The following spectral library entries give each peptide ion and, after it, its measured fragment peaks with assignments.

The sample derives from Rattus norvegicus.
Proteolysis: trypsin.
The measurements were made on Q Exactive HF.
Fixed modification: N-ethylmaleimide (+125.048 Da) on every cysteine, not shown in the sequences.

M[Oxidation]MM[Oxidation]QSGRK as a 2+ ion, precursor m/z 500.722
<peaks>
* (70.824, 5%)
* (74.061, 15%)
* (84.082, 12%) [immonium K-NH3]
* (86.060, 6%)
* (95.919, 5%)
* (101.072, 5%) [immonium Q]
* (104.053, 19%) [immonium M]
* (107.736, 5%)
* (110.958, 5%)
* (129.102, 17%) [y1-H2O]
* (130.086, 5%) [y1-NH3]
* (139.086, 14%)
* (151.649, 5%)
* (165.069, 6%)
* (187.090, 17%)
* (198.059, 24%)
* (203.085, 83%)
* (215.085, 23%) [b2-CH4SO]
* (215.327, 5%)
* (229.051, 5%)
* (270.434, 5%)
* (279.083, 31%) [b2]
* (313.883, 16%)
* (329.686, 10%) [y6-CH4SO²⁺]
* (360.235, 15%) [y3]
* (361.685, 16%) [y6²⁺]
* (362.119, 12%) [b3-CH4SO]
* (389.806, 5%)
* (389.857, 25%)
* (400.197, 12%)
* (403.203, 10%)
* (405.179, 6%)
* (407.870, 14%)
* (414.190, 6%)
* (418.693, 6%) [y7-NH3²⁺]
* (426.115, 6%) [b3]
* (427.204, 15%) [y7²⁺]
* (428.211, 19%)
* (432.195, 5%)
* (436.212, 6%)
* (436.725, 48%)
* (447.273, 34%) [y4]
* (460.211, 20%)
* (468.724, 100%) [precursor-CH4SO²⁺]
* (469.721, 7%)
* (478.584, 6%)
* (530.267, 9%)
* (558.299, 6%) [y5-NH3]
* (575.328, 39%) [y5]
* (594.260, 7%)
* (641.343, 5%)
* (658.365, 56%) [y6-CH4SO]
* (681.491, 6%)
* (722.357, 35%) [y6]
* (789.389, 8%)
* (800.396, 6%)
</peaks>
P(correct): 90%
Also possible: MM[Oxidation]M[Oxidation]QSGRK (confidence 5%)

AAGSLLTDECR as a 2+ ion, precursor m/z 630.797
<peaks>
* (101.071, 7%)
* (110.071, 7%)
* (115.087, 47%) [a2]
* (120.081, 8%)
* (127.087, 6%)
* (129.102, 20%)
* (136.075, 14%)
* (143.081, 57%) [b2]
* (143.117, 18%)
* (145.060, 7%) [internal-GS]
* (147.112, 7%)
* (158.092, 5%) [y1-NH3]
* (171.112, 14%)
* (171.148, 9%)
* (173.128, 11%) [internal-SL-CO]
* (175.090, 7%)
* (175.119, 25%) [y1]
* (185.091, 7%)
* (187.144, 71%) [internal-LT-CO]
* (200.102, 20%) [b3]
* (201.123, 9%) [internal-SL]
* (211.143, 7%)
* (215.139, 28%) [internal-LT]
* (216.098, 6%) [internal-AGS]
* (217.081, 7%) [internal-TD]
* (240.134, 20%) [internal-GSL-H2O]
* (242.113, 9%)
* (244.166, 9%)
* (254.149, 8%)
* (258.144, 11%) [internal-GSL]
* (259.140, 6%) [a4]
* (269.124, 26%) [b4-H2O]
* (283.176, 6%)
* (286.175, 15%)
* (287.135, 17%) [b4]
* (311.170, 12%)
* (325.186, 6%)
* (329.181, 8%) [internal-AGSL]
* (337.186, 7%)
* (341.218, 18%)
* (354.214, 10%)
* (355.196, 8%)
* (372.227, 10%)
* (382.208, 15%) [b5-H2O]
* (386.148, 5%) [y2-NH3]
* (400.218, 7%) [b5]
* (403.175, 27%) [y2]
* (416.297, 10%)
* (488.250, 7%)
* (532.217, 32%) [y3]
* (581.294, 5%)
* (647.242, 21%) [y4]
* (731.399, 21%)
* (748.292, 100%) [y5]
* (843.361, 11%) [y6-H2O]
* (846.431, 26%)
* (861.375, 97%) [y6]
* (974.460, 36%) [y7]
* (976.461, 5%)
* (977.471, 18%)
* (1048.508, 49%)
* (1061.496, 12%) [y8]
* (1062.486, 8%)
* (1118.511, 40%) [y9]
</peaks>
P(correct): 99%